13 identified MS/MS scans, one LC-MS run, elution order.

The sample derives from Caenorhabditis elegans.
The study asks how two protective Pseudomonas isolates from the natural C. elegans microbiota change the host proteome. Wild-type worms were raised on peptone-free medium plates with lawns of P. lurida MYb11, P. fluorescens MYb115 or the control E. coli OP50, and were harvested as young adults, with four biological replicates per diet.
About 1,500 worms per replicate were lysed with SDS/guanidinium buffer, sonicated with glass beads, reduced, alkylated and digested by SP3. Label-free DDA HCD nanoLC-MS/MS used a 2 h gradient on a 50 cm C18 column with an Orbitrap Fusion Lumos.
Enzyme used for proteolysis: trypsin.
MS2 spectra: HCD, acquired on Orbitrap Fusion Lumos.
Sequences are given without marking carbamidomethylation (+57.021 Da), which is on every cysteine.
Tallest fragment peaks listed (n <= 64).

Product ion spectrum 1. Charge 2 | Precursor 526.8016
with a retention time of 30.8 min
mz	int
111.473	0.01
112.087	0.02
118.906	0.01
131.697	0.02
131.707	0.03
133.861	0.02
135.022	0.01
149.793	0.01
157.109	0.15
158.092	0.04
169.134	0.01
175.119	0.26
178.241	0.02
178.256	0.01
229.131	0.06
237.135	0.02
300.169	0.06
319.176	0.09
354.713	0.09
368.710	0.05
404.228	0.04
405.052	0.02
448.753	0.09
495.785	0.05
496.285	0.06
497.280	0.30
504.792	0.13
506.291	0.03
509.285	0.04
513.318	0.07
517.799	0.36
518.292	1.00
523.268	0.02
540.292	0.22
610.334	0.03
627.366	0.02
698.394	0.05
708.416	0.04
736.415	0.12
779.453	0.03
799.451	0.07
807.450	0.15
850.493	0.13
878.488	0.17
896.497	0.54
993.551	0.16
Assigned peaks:
175.119	y1
513.318	y5
627.366	y6
698.394	y7
799.451	y8
896.497	y9
448.753	y9^2
540.292	b5
319.176	b6^2
736.415	b7
368.710	b7^2
807.450	b8
404.228	b8^2
878.488	b9
157.109	y1-H2O
158.092	y1-NH3
229.131	y2-NH3
300.169	y3-NH3
496.285	y5-NH3
610.334	y6-NH3
237.135	b2-NH3
523.268	b5-NH3
708.416	a7
779.453	a8
850.493	a9
517.799	parent-H2O^2
518.292	parent-NH3^2
112.087	imm R-NH3
Top hit: RPTANPVAAR, 99%
Formula: C44H77N17O13; Theoretical neutral mass: 1051.5887 Da; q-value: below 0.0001; Protein's organism: Caenorhabditis elegans

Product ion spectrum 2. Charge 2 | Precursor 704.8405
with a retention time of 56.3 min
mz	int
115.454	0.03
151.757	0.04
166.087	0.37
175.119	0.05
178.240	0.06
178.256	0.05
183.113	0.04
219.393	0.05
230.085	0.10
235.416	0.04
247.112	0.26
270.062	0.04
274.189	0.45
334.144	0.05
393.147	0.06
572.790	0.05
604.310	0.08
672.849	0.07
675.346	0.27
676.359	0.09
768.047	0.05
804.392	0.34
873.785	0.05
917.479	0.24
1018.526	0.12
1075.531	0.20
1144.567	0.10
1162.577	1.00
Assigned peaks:
175.119	y1
274.189	y2
604.310	y5
675.346	y6
804.392	y7
917.479	y8
1018.526	y9
1075.531	y10
1162.577	y11
247.112	b2
334.144	b3
1144.567	y11-H2O
572.790	y11-H2O^2
183.113	b2-CH4SO
672.849	parent-CH4SO^2
393.147	int(M(ox)SGT)
Top hit: VM(ox)SGTLEANTDVR, 99%
Formula: C56H97N17O23S; Theoretical neutral mass: 1407.6664 Da; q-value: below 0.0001

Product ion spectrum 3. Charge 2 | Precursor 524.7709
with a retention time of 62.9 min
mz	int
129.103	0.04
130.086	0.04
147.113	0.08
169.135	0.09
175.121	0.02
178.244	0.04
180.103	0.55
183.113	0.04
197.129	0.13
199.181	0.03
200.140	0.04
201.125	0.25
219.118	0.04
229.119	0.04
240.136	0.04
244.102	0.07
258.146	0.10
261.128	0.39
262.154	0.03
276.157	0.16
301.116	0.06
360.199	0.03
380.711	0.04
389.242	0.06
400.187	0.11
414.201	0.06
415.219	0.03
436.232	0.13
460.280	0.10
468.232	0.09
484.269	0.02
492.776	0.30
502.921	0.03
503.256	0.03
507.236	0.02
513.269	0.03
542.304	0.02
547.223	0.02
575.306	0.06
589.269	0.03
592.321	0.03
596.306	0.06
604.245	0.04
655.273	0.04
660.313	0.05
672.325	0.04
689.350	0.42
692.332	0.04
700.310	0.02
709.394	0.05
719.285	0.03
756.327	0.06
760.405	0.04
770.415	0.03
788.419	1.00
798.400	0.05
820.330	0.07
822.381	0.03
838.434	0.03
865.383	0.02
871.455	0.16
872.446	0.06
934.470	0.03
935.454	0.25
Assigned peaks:
147.113	y1
276.157	y2
389.242	y3
460.280	y4
575.306	y5
689.350	y6
788.419	y7
935.454	y8
468.232	y8^2
261.128	b2
360.199	b3
589.269	b5
660.313	b6
129.103	y1-H2O
130.086	y1-NH3
258.146	y2-H2O
672.325	y6-NH3
770.415	y7-H2O
871.455	y8-CH4SO
436.232	y8-CH4SO^2
197.129	b2-CH4SO
596.306	b6-CH4SO
709.394	b7-CH4SO
838.434	b8-CH4SO
492.776	parent-CH4SO^2
301.116	int(NDA)
400.187	int(VNDA)
414.201	int(NDAI)
Top hit: LM(ox)VNDAIEK, 99%
Formula: C44H77N11O16S; Theoretical neutral mass: 1047.5270 Da; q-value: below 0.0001; Protein's organism: Caenorhabditis elegans

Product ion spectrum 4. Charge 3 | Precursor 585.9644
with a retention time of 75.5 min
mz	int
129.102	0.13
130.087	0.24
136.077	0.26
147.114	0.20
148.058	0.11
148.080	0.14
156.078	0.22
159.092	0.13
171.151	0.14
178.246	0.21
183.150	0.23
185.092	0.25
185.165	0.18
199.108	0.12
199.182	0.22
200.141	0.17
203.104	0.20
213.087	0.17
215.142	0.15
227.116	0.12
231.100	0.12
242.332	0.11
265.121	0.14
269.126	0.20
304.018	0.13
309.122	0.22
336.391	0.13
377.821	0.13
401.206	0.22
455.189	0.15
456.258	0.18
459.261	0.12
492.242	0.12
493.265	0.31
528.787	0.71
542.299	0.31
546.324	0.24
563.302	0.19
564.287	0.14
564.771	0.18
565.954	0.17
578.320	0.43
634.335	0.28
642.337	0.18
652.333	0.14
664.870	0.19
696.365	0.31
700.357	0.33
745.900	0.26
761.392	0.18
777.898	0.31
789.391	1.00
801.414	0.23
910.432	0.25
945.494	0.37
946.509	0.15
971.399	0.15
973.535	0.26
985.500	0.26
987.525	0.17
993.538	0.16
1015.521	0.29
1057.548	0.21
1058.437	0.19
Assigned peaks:
563.302	y4
700.357	y5
801.414	y6
401.206	y6^2
493.265	y8^2
528.787	y9^2
578.320	y10^2
642.337	y11^2
231.100	b2
546.324	y10-CH4SO^2
213.087	b2-H2O
455.189	b4-H2O
652.333	b12-H2O^2
203.104	a2
Top hit: ETNQQVAALTHQM(ox)IR, 99%
Formula: C72H122N24O25S; Theoretical neutral mass: 1754.8734 Da; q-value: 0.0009

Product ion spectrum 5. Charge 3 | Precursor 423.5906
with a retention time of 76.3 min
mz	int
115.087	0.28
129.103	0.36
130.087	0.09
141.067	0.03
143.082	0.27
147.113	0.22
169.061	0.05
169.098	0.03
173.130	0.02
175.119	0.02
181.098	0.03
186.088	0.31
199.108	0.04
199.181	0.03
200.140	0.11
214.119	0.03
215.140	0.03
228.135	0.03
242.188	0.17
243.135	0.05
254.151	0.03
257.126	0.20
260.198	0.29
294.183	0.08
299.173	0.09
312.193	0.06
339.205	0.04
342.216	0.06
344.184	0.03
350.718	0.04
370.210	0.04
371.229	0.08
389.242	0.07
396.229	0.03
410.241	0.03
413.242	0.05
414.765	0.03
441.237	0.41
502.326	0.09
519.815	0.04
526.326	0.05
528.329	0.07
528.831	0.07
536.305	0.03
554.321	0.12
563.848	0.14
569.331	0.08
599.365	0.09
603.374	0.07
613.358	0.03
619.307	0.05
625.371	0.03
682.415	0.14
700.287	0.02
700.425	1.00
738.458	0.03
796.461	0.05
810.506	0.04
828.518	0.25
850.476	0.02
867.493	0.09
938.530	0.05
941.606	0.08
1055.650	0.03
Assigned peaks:
147.113	y1
260.198	y2
389.242	y3
502.326	y4
603.374	y5
700.425	y6
350.718	y6^2
828.518	y7
414.765	y7^2
941.606	y8
1055.650	y9
528.329	y9^2
563.848	y10^2
599.365	y11^2
143.082	b2
214.119	b3
129.103	y1-H2O
130.087	y1-NH3
242.188	y2-H2O
371.229	y3-H2O
682.415	y6-H2O
810.506	y7-H2O
519.815	y9-NH3^2
115.087	a2
181.098	int(PT-H2O)
186.088	int(AN)
199.108	int(PT)
200.140	int(NL-CO)
215.140	int(TL)
228.135	int(NL)
243.135	int(LE)
257.126	int(AAN)
294.183	int(PTL-H2O)
299.173	int(ANL)
312.193	int(PTL)
344.184	int(TLE)
370.210	int(AANL)
441.237	int(PTLE)
554.321	int(PTLEI)
528.831	y9^2+i
Top hit: AAANLKPTLEIK, 99%
Formula: C57H101N15O17; Theoretical neutral mass: 1267.7500 Da; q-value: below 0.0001; Protein's organism: Caenorhabditis elegans

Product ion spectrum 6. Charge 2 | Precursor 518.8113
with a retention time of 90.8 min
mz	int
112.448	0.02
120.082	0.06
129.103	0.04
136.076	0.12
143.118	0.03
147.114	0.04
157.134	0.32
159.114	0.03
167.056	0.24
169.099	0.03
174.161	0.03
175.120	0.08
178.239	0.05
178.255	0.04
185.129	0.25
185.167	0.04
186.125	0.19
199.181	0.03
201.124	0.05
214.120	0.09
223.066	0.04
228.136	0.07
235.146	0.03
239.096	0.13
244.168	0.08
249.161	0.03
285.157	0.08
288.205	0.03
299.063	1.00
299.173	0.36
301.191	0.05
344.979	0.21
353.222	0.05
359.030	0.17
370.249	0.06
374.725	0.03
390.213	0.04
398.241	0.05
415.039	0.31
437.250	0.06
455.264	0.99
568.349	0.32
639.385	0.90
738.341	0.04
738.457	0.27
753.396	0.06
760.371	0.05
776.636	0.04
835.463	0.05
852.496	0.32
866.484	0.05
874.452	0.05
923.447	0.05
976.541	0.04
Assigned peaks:
147.114	y1
244.168	y2
301.191	y3
455.264	y5
228.136	y5^2
568.349	y6
639.385	y7
738.457	y8
852.496	y9
185.129	b2
299.173	b3
398.241	b4
129.103	y1-H2O
835.463	y9-NH3
157.134	a2
370.249	a4
186.125	int(NV-CO)
214.120	int(NV)
285.157	int(NVA)
Top hit: ALNVAIPGGPK, 99%
Formula: C47H81N13O13; Theoretical neutral mass: 1035.6077 Da; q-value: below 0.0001; Protein's organism: Caenorhabditis elegans

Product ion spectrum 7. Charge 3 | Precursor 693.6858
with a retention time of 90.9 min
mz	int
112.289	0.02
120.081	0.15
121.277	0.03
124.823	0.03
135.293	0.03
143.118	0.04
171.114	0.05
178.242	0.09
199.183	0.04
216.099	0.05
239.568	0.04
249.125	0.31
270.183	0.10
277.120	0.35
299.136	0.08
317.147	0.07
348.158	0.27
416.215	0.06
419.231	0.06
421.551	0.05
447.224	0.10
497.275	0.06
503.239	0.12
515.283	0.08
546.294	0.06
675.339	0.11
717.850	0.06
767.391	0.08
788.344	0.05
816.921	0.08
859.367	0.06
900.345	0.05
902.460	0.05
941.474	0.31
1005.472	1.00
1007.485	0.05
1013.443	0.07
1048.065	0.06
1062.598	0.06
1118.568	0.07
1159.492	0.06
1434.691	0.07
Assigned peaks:
1005.472	y8
503.239	y8^2
1118.568	y9
1434.691	y12
717.850	y12^2
767.391	y13^2
816.921	y14^2
277.120	b2
348.158	b3
447.224	b4
546.294	b5
941.474	y8-CH4SO
249.125	a2
419.231	a4
143.118	int(AV-CO)
171.114	int(AV)
216.099	int(TN)
270.183	int(AVV)
299.136	int(TNT-H2O)
317.147	int(TNT)
416.215	int(VTNT)
120.081	imm F
Top hit: FEAVVVTNTIPQDENM(ox)KK, 90%
Formula: C90H147N23O31S; Theoretical neutral mass: 2078.0354 Da; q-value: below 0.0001; Protein's organism: Caenorhabditis elegans

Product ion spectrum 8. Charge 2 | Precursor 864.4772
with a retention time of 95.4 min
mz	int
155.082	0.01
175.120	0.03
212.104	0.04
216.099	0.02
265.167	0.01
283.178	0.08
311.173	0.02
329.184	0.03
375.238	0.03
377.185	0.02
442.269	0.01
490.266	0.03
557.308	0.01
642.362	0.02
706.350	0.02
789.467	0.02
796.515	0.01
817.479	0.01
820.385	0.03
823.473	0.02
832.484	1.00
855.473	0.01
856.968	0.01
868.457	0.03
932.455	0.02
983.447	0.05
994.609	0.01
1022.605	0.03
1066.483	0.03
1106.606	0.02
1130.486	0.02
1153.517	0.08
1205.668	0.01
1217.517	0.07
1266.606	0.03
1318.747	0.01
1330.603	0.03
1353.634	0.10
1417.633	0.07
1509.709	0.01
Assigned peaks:
175.120	y1
375.238	y3
932.455	y8
216.099	b2
329.184	b3
442.269	b4
796.515	b7
1022.605	b9
642.362	y6-CH4SO
868.457	y8-CH4SO
311.173	b3-H2O
994.609	a9
832.484	parent-CH4SO^2
855.473	parent-H2O^2
Top hit: SQLLVVRPEM(ox)PSSLR, 90%
Formula: C74H130N22O23S; Theoretical neutral mass: 1726.9400 Da; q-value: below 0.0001
Further peaks fit a co-eluting peptide: GPGVSLSM(ox)YNTDDSIR [z=2] - b2 155.082, b3 212.104, y4 490.266, y7 820.385, y8 983.447, y9 1130.486, y10 1217.517, y11 1330.603, y12 1417.633

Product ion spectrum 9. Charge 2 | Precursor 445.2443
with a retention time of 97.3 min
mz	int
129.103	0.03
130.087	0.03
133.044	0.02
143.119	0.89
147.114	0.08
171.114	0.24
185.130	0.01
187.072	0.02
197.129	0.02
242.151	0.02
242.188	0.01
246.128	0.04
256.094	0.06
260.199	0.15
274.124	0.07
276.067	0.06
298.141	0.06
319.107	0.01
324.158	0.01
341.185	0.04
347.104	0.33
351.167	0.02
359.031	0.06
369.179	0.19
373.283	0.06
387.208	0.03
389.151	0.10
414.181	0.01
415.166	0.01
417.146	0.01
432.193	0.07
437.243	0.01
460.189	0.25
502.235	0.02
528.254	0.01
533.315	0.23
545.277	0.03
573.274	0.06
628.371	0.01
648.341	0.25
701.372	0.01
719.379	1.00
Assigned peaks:
147.114	y1
260.199	y2
373.283	y3
533.315	y4
648.341	y5
719.379	y6
171.114	b2
242.151	b3
129.103	y1-H2O
130.087	y1-NH3
242.188	y2-H2O
701.372	y6-H2O
143.119	a2
185.130	int(LA)
187.072	int(AD)
246.128	int(CL-CO)
274.124	int(CL)
276.067	int(DC)
347.104	int(ADC)
387.208	int(CLI)
389.151	int(DCL)
460.189	int(LADC)
502.235	int(DCLI)
133.044	imm C(cam)
Top hit: GLADCLIK, 99%
Formula: C38H68N10O12S; Theoretical neutral mass: 888.4739 Da; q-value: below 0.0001

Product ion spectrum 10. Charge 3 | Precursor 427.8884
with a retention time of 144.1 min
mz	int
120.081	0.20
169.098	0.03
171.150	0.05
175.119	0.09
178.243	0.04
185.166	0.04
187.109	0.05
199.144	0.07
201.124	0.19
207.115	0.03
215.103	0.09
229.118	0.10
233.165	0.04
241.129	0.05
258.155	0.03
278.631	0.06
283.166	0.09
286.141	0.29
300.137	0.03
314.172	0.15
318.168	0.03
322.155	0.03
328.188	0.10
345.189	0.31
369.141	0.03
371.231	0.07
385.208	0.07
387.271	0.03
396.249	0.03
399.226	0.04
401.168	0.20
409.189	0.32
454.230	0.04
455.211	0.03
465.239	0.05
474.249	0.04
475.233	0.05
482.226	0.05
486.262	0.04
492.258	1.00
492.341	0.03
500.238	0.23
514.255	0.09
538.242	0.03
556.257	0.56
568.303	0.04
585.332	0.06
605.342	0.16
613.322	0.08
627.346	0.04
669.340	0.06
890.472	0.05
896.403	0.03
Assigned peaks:
175.119	y1
322.155	y2
409.189	y3
556.257	y4
278.631	y4^2
669.340	y5
215.103	b2
328.188	b3
385.208	b4
500.238	b5
613.322	b6
258.155	y2-CH4SO
345.189	y3-CH4SO
492.258	y4-CH4SO
538.242	y4-H2O
605.342	y5-CH4SO
890.472	y8-CH4SO
482.226	b5-H2O
187.109	a2
286.141	int(DIG)
399.226	int(IGDI)
401.168	int(DIGD)
120.081	imm F
Top hit: VDIGDILFSM(ox)R, 99%
Formula: C56H92N14O18S; Theoretical neutral mass: 1280.6435 Da; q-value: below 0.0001; Protein's organism: Caenorhabditis elegans

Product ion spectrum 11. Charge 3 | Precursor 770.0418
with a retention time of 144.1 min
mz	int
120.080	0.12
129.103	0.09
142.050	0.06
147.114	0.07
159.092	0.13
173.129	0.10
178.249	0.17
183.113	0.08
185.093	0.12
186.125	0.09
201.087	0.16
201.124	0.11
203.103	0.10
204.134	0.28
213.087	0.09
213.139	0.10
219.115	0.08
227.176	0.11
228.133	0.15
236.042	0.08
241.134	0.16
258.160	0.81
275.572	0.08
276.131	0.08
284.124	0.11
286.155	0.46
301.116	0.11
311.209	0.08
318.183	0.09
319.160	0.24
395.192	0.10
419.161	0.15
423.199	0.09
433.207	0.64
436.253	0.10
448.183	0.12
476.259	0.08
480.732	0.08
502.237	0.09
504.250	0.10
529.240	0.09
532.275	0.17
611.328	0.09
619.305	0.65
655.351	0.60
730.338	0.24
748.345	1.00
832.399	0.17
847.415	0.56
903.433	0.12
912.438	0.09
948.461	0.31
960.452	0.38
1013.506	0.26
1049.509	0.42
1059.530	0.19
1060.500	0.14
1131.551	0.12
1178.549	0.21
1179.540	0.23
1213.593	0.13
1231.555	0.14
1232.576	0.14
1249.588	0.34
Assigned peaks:
147.114	y1
204.134	y2
319.160	y3
433.207	y4
532.275	y5
619.305	y6
748.345	y7
847.415	y8
948.461	y9
1049.509	y10
1178.549	y11
1249.588	y12
286.155	b2
832.399	b8
903.433	b9
960.452	b10
1059.530	b11
129.103	y1-H2O
186.125	y2-H2O
730.338	y7-H2O
1232.576	y12-NH3
258.160	a2
173.129	int(TV-CO)
183.113	int(TV-H2O)
185.093	int(TT-H2O)
201.087	int(AE)
201.124	int(TV)
203.103	int(TT)
219.115	int(FA)
228.133	int(VAG)
276.131	int(FAG)
301.116	int(AGGD)
318.183	int(VFA)
120.080	imm F
159.092	imm W
Top hit: WVFAGGDVAGVAETTVESVNDGK, 99%
Formula: C101H154N26O36; Theoretical neutral mass: 2307.1019 Da; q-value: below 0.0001; Protein's organism: Caenorhabditis elegans

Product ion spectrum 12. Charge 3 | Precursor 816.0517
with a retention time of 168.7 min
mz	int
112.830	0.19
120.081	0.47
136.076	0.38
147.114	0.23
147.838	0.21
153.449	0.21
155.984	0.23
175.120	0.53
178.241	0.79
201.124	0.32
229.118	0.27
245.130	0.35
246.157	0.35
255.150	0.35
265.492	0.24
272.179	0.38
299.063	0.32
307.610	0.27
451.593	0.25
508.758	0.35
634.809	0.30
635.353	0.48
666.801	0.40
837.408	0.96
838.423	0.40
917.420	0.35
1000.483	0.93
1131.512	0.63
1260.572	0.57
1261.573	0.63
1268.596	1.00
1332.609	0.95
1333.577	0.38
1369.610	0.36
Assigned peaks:
175.120	y1
246.157	y2
635.353	y5
837.408	y7
1000.483	y8
1131.512	y9
1260.572	y10
917.420	b9
120.081	imm F
136.076	imm Y
1261.573	y10+i
Top hit: SQSDLVASEVAVEMYSDFLEAR, 90%
Formula: C105H164N26O39S; Theoretical neutral mass: 2445.1370 Da; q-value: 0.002; Protein's organism: Caenorhabditis elegans

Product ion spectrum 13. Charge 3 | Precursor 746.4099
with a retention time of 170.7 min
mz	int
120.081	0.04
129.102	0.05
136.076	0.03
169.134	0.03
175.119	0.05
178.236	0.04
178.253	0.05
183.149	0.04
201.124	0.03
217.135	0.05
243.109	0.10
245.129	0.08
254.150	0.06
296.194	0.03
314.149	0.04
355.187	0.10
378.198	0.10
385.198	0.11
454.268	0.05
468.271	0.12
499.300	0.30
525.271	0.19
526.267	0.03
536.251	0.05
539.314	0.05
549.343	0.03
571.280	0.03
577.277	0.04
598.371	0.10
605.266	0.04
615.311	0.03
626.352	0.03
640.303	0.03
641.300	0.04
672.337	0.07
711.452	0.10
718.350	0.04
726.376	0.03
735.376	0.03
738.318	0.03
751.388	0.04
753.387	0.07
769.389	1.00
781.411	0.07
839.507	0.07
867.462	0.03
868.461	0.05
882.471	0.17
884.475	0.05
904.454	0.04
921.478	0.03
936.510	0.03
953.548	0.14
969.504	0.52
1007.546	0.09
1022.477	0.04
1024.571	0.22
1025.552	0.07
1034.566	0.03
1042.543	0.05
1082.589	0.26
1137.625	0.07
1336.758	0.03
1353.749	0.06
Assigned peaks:
378.198	y4
525.271	y5
672.337	y6
769.389	y7
385.198	y7^2
882.471	y8
969.504	y9
1082.589	y10
1353.749	y13
571.280	b6
884.475	b9
1042.543	b11
640.303	b7-H2O
753.387	b8-H2O
867.462	b9-NH3
1137.625	b12-H2O
129.102	a2
201.124	int(SI)
217.135	int(PF-CO)
243.109	int(NQ)
245.129	int(PF)
536.251	int(PFFGS)
120.081	imm F
Top hit: GVNQTASILGTLISLPFFGSSK, 90%
Formula: C102H165N25O31; Theoretical neutral mass: 2236.2103 Da; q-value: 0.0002; Protein's organism: Caenorhabditis elegans